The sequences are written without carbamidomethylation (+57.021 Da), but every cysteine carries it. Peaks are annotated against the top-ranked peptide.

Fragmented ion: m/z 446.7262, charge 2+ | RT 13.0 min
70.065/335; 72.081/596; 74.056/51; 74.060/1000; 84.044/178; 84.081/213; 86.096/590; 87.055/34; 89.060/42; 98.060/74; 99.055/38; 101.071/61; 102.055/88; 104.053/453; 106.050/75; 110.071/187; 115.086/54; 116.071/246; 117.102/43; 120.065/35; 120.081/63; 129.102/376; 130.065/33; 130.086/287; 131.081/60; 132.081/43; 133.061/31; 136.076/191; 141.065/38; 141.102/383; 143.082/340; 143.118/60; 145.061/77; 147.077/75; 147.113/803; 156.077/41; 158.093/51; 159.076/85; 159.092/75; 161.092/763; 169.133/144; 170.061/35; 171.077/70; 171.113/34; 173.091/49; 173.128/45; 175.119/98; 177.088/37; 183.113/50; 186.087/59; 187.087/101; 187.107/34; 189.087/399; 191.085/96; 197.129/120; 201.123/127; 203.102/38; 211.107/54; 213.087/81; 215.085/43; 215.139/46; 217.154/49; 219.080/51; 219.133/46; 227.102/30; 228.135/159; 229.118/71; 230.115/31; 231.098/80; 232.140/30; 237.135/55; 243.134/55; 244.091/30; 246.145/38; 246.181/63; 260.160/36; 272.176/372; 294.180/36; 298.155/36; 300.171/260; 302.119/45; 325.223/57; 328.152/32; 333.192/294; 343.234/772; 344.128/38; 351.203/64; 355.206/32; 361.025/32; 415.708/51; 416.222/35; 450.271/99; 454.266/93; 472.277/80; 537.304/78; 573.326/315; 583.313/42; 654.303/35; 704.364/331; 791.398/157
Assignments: {"147.113": "y1 +K", "246.181": "y2 +V", "343.234": "y3 +P", "472.277": "y4 +E", "573.326": "y5 +T", "704.364": "y6 +M", "791.398": "y7 +S", "189.087": "b2 +TS", "129.102": "y1-H2O", "130.086": "y1-NH3", "325.223": "y3-H2O", "454.266": "y4-H2O", "171.077": "b2-H2O", "302.119": "b3-H2O", "74.060": "a1", "161.092": "a2", "169.133": "int PV-CO", "191.085": "int SM-CO", "197.129": "int PV", "203.102": "int TE-CO", "213.087": "int TE-H2O", "219.080": "int SM", "227.102": "int EP", "231.098": "int TE", "328.152": "int TEP", "70.065": "immonium P", "72.081": "immonium V", "84.044": "immonium E-H2O", "84.081": "immonium K-NH3", "102.055": "immonium E", "104.053": "immonium M"}
Candidates:
* TSMTEPVK | confident
PTMs: none
Backbone bonds with an ion: 7 of 7
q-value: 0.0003
Observed mass: 891.438 Da
Order taken from the database: none

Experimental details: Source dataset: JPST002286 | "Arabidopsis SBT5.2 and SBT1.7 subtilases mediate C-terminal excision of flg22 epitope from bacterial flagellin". Apoplastic fluid or o-chlorophenol-extracted culture medium proteins (or gel pieces) reduced with TCEP, alkylated, Lys-C/trypsin digested, C18 desalted; flagellin digests extracted without trypsin. Nano-LC C18, Q Exactive DDA, HCD top10. Experimental condition: organism: Arabidopsis thaliana; strain: Columbia; material: leaf apoplastic fluid; genotype: wild type; extract: Lys-C/trypsin digest. The protease here was trypsin. The instrument was Q Exactive, and the fragmentation method was HCD.